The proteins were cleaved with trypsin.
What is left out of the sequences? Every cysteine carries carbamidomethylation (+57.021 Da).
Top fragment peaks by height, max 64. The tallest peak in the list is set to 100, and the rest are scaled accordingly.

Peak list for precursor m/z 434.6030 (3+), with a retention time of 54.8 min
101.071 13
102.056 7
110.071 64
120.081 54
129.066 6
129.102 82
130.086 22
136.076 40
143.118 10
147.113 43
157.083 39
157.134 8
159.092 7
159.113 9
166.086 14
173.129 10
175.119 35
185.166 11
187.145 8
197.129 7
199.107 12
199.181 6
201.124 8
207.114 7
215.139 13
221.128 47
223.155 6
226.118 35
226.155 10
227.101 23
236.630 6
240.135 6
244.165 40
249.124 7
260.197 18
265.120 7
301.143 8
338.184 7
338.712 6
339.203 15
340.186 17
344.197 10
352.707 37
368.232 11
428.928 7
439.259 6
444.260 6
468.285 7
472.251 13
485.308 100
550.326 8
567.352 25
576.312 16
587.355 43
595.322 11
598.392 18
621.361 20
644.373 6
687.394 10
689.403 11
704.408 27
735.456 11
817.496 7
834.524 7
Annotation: 147.113 is y1, 260.197 is y2, 485.308 is y4, 598.392 is y5, 735.456 is y6, 368.232 is y6²⁺, 834.524 is y7, 587.355 is y10²⁺, 226.155 is b2, 468.285 is b4, 567.352 is b5, 704.408 is b6, 352.707 is b6²⁺, 817.496 is b7, 129.102 is y1-H2O, 130.086 is y1-NH3, 550.326 is b5-NH3, 687.394 is b6-NH3, 344.197 is b6-NH3²⁺, 428.928 is parent-NH3³⁺, 339.203 is internal IPQ, 340.186 is internal PEL, 439.259 is internal PELV, 576.312 is internal PELVH, 689.403 is internal PELVHI, 101.071 is imm Q, 102.056 is imm E, 110.071 is imm H
ID: KPELVHIPQLK
P(correct): 99%
PTMs: none; Precursor error: +0.4 ppm; Explained intensity: 54%; Bonds covered: 8 of 10; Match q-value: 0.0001; Measured neutral mass: 1300.787 Da; Residues the ladder does not order: E3-L4, P8-Q9